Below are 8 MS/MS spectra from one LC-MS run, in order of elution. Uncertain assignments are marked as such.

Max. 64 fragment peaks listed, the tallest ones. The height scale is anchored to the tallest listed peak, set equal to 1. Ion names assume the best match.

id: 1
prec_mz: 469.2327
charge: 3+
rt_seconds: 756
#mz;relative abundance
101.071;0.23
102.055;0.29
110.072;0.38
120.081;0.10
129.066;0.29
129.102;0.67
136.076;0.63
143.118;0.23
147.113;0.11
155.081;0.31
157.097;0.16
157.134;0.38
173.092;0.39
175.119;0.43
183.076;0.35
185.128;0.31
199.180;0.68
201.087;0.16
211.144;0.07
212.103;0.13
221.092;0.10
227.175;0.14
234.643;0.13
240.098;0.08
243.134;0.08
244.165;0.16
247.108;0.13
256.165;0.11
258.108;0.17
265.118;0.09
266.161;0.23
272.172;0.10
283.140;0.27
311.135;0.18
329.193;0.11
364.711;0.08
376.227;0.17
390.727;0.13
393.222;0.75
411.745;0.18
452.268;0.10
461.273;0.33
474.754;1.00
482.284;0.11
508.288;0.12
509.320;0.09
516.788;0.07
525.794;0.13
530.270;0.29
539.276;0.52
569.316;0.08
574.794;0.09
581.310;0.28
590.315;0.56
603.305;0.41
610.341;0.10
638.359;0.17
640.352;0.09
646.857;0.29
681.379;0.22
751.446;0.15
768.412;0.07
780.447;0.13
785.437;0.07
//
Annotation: y1 = 175.119, y2 = 272.172, y6²⁺ = 329.193, y7²⁺ = 364.711, y8 = 785.437, y8²⁺ = 393.222, y9²⁺ = 474.754, y11²⁺ = 574.794, y12²⁺ = 603.305, b2 = 201.087, b3 = 258.108, y5-NH3 = 569.316, y6-NH3 = 640.352, y8-NH3 = 768.412, b2-H2O = 183.076, b3-H2O = 240.098, a1 = 102.055, a2 = 173.092, imm(Y) = 136.076
Interpretation: EAGGE[Methyl]YGAATGRPR
Match probability: 55%

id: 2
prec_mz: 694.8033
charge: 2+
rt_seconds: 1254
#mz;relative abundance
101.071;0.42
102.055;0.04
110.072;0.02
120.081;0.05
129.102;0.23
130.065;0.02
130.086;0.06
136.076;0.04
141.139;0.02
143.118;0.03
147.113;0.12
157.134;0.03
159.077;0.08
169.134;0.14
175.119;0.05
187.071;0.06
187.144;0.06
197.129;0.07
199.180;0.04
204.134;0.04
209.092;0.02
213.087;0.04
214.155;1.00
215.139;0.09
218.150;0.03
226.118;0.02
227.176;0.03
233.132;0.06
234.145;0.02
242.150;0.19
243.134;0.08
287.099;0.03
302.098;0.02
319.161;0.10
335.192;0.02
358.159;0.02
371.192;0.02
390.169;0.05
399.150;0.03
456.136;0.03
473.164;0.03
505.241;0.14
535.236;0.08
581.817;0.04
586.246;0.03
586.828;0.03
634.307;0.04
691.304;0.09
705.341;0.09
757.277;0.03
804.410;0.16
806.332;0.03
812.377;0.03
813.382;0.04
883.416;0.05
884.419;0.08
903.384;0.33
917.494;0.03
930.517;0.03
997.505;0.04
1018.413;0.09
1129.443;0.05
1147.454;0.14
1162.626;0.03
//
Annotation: y1 = 147.113, y3 = 319.161, y4 = 505.241, y6 = 691.304, y7 = 806.332, y8 = 903.384, y9 = 1018.413, y10 = 1147.454, b2 = 242.150, b3 = 371.192, y1-H2O = 129.102, y1-NH3 = 130.086, y10-H2O = 1129.443, a1 = 101.071, a2 = 214.155, int(GE-CO) = 159.077, int(GE) = 187.071, int(DP) = 213.087, int(IE-CO) = 215.139, int(IE) = 243.134, int(DGE) = 302.098, int(IED) = 358.159, int(PDGE) = 399.150, imm(E) = 102.055
Interpretation: [Carbamidomethyl]-AIEDPDGEWGDK
Match probability: 65%

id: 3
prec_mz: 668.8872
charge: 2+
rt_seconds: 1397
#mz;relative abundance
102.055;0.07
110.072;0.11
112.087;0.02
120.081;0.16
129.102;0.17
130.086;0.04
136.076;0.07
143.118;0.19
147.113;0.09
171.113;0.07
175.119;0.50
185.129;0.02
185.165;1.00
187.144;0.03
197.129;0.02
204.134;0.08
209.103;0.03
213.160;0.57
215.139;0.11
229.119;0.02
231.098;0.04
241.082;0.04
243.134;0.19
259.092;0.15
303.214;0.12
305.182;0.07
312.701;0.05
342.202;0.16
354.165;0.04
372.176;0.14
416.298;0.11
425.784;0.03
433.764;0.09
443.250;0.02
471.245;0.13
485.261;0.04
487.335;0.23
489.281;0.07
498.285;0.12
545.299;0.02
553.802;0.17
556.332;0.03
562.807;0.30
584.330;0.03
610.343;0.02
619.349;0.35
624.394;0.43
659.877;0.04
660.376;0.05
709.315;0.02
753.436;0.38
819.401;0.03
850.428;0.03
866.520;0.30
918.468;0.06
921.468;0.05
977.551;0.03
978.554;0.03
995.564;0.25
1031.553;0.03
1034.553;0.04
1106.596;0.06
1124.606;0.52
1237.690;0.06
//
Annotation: y1 = 175.119, y2 = 303.214, y3 = 416.298, y4 = 487.335, y5 = 624.394, y5²⁺ = 312.701, y6 = 753.436, y7 = 866.520, y7²⁺ = 433.764, y8 = 995.564, y8²⁺ = 498.285, y9 = 1124.606, y9²⁺ = 562.807, y10 = 1237.690, y10²⁺ = 619.349, b2 = 213.160, b3 = 342.202, b4 = 471.245, b5 = 584.330, b7 = 850.428, b8 = 921.468, b9 = 1034.553, y8-H2O = 977.551, y8-H2O²⁺ = 489.281, y9-H2O = 1106.596, y9-H2O²⁺ = 553.802, y10-H2O²⁺ = 610.343, a2 = 185.165, a4 = 443.250, a5 = 556.332, prec-H2O²⁺ = 659.877, prec-NH3²⁺ = 660.376, int(AL) = 185.129, int(HA) = 209.103, int(LE-CO) = 215.139, int(EE-CO) = 231.098, int(EE-H2O) = 241.082, int(LE) = 243.134, int(EE) = 259.092, int(LEE-H2O) = 354.165, int(LEE) = 372.176, int(LEEL) = 485.261, imm(E) = 102.055, imm(H) = 110.072, imm(R-NH3) = 112.087, y8-H2O+i = 978.554
Interpretation: VLEELEHALKR
Match probability: 99%
Cleavages seen: 10 of 10
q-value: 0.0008

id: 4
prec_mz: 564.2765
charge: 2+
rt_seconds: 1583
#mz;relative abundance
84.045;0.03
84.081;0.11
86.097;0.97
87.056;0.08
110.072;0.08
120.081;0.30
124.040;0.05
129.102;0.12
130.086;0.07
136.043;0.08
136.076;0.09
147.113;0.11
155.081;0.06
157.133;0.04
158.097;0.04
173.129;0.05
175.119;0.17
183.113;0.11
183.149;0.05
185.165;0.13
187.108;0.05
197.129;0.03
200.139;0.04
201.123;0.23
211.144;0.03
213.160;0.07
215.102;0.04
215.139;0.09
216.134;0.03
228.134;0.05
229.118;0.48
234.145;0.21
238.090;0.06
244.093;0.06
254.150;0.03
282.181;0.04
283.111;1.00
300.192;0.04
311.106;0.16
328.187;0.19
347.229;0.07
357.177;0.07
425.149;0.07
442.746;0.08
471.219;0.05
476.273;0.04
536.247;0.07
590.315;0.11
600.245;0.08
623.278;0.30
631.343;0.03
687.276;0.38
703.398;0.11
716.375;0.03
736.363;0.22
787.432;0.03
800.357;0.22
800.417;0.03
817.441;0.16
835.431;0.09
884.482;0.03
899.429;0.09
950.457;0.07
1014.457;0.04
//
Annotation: y1 = 147.113, y2 = 234.145, y3 = 347.229, y4 = 476.273, y5 = 590.315, y6 = 703.398, y7 = 817.441, b2 = 311.106, b3 = 425.149, y1-H2O = 129.102, y1-NH3 = 130.086, y2-H2O = 216.134, y7-NH3 = 800.417, a1 = 136.043, a2 = 283.111, int(IS-CO) = 173.129, int(IS-H2O) = 183.113, int(NL-CO) = 200.139, int(IS) = 201.123, int(NL) = 228.134, int(NE) = 244.093, int(LNE) = 357.177, int(NLNE) = 471.219, imm(E-H2O) = 84.045, imm(K-NH3) = 84.081, imm(L/I) = 86.097, imm(N) = 87.056, imm(F) = 120.081
Interpretation: M[Dioxidation]FNLNEISK
Match probability: 85%
Cleavages seen: 7 of 8
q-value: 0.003

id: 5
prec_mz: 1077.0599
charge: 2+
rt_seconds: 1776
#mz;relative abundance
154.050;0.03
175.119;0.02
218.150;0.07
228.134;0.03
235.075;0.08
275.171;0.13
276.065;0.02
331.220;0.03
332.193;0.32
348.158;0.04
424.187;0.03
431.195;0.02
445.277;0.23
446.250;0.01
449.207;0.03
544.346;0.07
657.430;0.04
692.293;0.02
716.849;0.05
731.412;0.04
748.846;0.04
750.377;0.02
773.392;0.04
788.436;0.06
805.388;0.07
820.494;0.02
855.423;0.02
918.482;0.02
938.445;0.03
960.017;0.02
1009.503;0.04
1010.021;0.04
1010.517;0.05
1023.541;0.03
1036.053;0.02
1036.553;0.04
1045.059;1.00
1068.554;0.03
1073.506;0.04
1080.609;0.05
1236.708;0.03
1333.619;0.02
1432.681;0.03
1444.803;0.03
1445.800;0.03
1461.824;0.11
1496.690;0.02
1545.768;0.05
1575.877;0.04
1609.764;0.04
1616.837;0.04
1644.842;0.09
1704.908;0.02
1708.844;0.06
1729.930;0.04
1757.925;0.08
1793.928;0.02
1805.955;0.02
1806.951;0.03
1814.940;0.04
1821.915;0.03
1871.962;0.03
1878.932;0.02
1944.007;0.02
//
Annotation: y2 = 218.150, y3 = 275.171, y4 = 332.193, y5 = 445.277, y6 = 544.346, y7 = 657.430, y8 = 820.494, y10 = 1080.609, y11 = 1236.708, y13 = 1461.824, y13²⁺ = 731.412, y14 = 1575.877, y14²⁺ = 788.436, y15 = 1704.908, y16 = 1805.955, y17²⁺ = 960.017, b2 = 235.075, b3 = 348.158, b4 = 449.207, b6 = 692.293, b9 = 1073.506, b11 = 1333.619, b12 = 1496.690, b12²⁺ = 748.846, b13 = 1609.764, b13²⁺ = 805.388, b14 = 1708.844, b15 = 1821.915, b16 = 1878.932, y13-NH3 = 1444.803, b4-H2O = 431.195, b9-CH4SO = 1009.503, b12-CH4SO = 1432.681, b13-CH4SO = 1545.768, b14-CH4SO = 1644.842, b15-CH4SO = 1757.925, b16-CH4SO = 1814.940, b17-CH4SO = 1871.962, a15 = 1793.928, prec-CH4SO²⁺ = 1045.059, int(LGG) = 228.134, int(PYY) = 424.187, y13-NH3+i = 1445.800, y16+i = 1806.951
Interpretation: SM[Oxidation]LTENPQRPYYLVLGGAK
Match probability: 99%
Cleavages seen: 14 of 18
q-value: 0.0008

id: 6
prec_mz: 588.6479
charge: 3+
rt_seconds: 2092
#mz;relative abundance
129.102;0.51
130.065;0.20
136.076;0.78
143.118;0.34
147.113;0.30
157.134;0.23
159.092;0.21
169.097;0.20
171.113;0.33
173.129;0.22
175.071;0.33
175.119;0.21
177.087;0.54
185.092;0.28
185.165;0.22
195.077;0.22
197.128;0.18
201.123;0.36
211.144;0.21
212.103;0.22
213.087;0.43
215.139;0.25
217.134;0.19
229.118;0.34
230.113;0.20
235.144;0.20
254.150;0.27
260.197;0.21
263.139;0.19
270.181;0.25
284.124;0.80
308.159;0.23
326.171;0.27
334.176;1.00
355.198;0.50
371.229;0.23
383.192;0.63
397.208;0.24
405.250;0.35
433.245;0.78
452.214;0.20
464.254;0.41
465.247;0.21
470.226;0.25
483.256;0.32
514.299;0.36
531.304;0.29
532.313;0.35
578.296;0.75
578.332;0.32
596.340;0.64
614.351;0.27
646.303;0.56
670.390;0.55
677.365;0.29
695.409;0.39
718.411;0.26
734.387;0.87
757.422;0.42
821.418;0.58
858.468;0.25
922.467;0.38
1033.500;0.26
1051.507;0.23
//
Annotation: y1 = 147.113, y2 = 260.197, y4 = 464.254, y5 = 578.296, y6 = 677.365, y7 = 734.387, y8 = 821.418, y9 = 922.467, y10 = 1051.507, b2 = 230.113, b6 = 614.351, y1-H2O = 129.102, y5-CH4SO = 514.299, y7-CH4SO = 670.390, y8-CH4SO = 757.422, y9-CH4SO = 858.468, y10-H2O = 1033.500, b2-H2O = 212.103, b2-NH3 = 213.087, b3-NH3 = 326.171, b4-NH3 = 397.208, b5-H2O = 483.256, b6-H2O = 596.340, b7-H2O = 695.409, int(ASLV) = 371.229
Interpretation: QTIASLVETSGVNGM[Oxidation]LK
Match probability: 99%
Cleavages seen: 11 of 16
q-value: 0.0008

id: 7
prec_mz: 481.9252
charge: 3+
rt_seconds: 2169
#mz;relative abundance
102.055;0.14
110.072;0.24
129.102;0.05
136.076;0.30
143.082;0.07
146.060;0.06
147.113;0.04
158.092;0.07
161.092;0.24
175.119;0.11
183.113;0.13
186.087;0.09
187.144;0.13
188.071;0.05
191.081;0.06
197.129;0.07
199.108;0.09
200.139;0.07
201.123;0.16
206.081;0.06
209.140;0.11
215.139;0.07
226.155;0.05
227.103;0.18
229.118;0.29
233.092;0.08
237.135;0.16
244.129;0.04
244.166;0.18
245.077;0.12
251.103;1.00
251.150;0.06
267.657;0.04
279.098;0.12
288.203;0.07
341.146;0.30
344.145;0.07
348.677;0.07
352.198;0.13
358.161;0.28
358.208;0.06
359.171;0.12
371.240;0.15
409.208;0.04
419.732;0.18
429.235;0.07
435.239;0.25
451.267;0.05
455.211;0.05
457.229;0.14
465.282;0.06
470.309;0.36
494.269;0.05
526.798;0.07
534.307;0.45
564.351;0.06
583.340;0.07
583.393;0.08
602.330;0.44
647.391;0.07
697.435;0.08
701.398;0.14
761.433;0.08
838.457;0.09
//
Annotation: y1 = 147.113, y2 = 244.166, y3 = 358.208, y5 = 602.330, y6 = 701.398, y7 = 838.457, y7²⁺ = 419.732, y9²⁺ = 526.798, y10²⁺ = 583.340, b2 = 279.098, y1-H2O = 129.102, y2-H2O = 226.155, a2 = 251.103, int(TIH) = 352.198, int(PFN) = 359.171, int(TIHV) = 451.267, int(ITIH) = 465.282, imm(H) = 110.072, imm(Y) = 136.076
Interpretation: DYITIHVPFNPK
Match probability: 90%
Cleavages seen: 8 of 11
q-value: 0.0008

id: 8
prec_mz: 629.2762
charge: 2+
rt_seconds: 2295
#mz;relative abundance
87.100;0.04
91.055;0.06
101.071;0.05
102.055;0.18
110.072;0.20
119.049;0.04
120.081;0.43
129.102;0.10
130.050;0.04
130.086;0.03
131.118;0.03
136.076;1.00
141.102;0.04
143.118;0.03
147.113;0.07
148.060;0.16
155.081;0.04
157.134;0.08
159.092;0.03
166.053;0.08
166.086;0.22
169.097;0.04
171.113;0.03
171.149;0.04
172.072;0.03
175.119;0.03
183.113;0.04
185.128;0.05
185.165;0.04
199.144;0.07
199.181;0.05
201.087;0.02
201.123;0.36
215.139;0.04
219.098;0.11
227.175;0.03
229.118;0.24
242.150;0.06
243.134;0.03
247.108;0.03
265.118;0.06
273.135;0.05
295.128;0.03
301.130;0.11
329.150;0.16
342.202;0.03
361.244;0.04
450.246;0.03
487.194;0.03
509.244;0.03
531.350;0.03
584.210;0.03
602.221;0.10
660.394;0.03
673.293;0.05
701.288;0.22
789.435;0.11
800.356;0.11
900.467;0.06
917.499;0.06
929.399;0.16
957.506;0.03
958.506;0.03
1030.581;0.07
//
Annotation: y1 = 166.086, y2 = 329.150, b2 = 301.130, b4 = 487.194, b5 = 602.221, b6 = 701.288, b7 = 800.356, b8 = 929.399, b5-H2O = 584.210, a2 = 273.135, a6 = 673.293, int(VV-CO) = 171.149, int(VV) = 199.144, int(VE-CO) = 201.123, int(VE) = 229.118, imm(E) = 102.055, imm(H) = 110.072, imm(F) = 120.081, imm(Y) = 136.076
Interpretation: HYADDVVEYF
Match probability: 99%
Cleavages seen: 7 of 9
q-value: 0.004

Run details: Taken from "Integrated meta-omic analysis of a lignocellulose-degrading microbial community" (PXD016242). Sample conditions: organism: SEM1b microbial consortium (Ruminiclostridium thermocellum, Coprothermobacter proteolyticus, Methanothermobacter thermautotrophicus and others); material: cells from culture; medium: spruce cellulose medium; time: 38 h. The digest was prepared with trypsin. For these measurements the instrument was Q Exactive and fragmentation was done by HCD.